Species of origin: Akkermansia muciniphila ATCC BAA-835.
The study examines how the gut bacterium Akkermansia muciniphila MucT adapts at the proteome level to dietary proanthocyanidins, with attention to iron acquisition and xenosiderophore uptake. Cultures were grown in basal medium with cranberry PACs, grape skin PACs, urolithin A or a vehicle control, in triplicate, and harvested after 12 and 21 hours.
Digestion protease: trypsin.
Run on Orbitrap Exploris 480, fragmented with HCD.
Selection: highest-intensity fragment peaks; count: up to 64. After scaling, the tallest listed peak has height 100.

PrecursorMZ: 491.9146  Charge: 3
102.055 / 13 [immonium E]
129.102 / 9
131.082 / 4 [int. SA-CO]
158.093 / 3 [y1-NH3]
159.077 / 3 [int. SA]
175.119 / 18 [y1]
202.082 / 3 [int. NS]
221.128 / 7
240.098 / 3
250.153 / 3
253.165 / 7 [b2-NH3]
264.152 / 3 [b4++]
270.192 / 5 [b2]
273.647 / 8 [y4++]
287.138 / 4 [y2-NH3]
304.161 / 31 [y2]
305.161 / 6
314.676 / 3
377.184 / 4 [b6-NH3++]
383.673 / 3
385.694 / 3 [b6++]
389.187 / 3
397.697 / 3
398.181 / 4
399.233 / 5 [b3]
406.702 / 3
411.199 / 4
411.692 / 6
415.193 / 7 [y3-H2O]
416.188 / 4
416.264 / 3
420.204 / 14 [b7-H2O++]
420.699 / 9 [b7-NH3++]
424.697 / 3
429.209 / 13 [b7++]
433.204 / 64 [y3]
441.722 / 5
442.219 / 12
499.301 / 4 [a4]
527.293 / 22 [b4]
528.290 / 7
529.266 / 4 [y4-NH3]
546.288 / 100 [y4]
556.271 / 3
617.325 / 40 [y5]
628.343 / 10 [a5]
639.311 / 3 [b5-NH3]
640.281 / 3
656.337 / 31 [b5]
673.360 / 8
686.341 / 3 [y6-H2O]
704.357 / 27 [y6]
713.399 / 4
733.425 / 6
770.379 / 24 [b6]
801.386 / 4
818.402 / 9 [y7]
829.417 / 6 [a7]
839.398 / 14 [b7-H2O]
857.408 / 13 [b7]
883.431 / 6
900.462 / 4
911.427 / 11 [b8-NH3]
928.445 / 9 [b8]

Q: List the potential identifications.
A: IREQENSALEER - 99%

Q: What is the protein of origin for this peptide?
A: Carboxyl-terminal protease (Amuc_1631, B2UM07), residues 644 to 655.